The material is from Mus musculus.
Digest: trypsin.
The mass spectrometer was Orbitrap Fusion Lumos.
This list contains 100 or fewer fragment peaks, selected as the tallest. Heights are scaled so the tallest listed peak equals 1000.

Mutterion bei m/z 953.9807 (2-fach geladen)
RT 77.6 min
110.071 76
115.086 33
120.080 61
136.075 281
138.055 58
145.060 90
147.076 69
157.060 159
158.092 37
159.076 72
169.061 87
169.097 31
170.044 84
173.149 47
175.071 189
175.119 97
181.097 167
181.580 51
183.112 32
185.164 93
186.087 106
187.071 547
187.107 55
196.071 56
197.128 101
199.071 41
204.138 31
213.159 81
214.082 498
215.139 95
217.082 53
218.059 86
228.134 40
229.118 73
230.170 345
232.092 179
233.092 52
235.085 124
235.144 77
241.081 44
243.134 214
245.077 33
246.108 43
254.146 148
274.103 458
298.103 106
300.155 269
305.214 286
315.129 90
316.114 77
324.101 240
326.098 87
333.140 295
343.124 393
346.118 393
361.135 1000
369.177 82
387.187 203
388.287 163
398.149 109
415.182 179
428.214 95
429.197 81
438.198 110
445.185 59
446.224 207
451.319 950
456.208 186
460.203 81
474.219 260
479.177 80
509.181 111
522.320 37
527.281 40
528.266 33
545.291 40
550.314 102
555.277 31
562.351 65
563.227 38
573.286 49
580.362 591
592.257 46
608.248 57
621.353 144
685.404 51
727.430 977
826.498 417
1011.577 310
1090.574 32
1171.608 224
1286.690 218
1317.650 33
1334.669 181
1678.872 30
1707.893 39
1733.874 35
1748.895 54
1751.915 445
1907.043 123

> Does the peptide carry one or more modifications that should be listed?
Yes. What should be reported: carbamidomethylation on C8 and a TMTpro tag on K14.

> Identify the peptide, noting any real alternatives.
{"SSGEIVYC(cam)GQVFEK(tmtpro)": "high"}

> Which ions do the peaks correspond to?
b4 = 361.14 | y3 = 727.43 | y1 = 451.32 | y2 = 580.36 | int GE = 187.07 | b3-H2O = 214.08 | int SGE = 274.10 | y4 = 826.50 | int C(cam)GQ = 346.12 | b4-H2O = 343.12 | y6 = 1011.58 | a4 = 333.14 | whole tag = 305.21 | Y immonium = 136.08 | int GEI = 300.16 | b5 = 474.22 | int YC(cam) = 324.10 | y7 = 1171.61 | int EI = 243.13 | a5 = 446.22 | int SGEI = 387.19 | b2 = 175.07 | b5-H2O = 456.21 | y8 = 1334.67 | b3 = 232.09 | b2-H2O = 157.06 | int YC(cam)GQ = 509.18 | int GQ = 186.09 | int EI-CO = 215.14 | int IV-CO = 185.16 | int SG = 145.06 | int GE-H2O = 169.06 | int C(cam)G = 218.06 | int IV = 213.16 | int GE-CO = 159.08 | a2 = 147.08 | y2-H2O = 562.35 | F immonium = 120.08 | int C(cam)GQV = 445.19 | b6 = 573.29 | int QV = 228.13 | a6 = 545.29 | int GQ-CO = 158.09 | y8-NH3 = 1317.65 | b6-H2O = 555.28

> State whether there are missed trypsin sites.
Missed sites: 0.

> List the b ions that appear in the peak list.
b2, b3, b4, b5 and b6.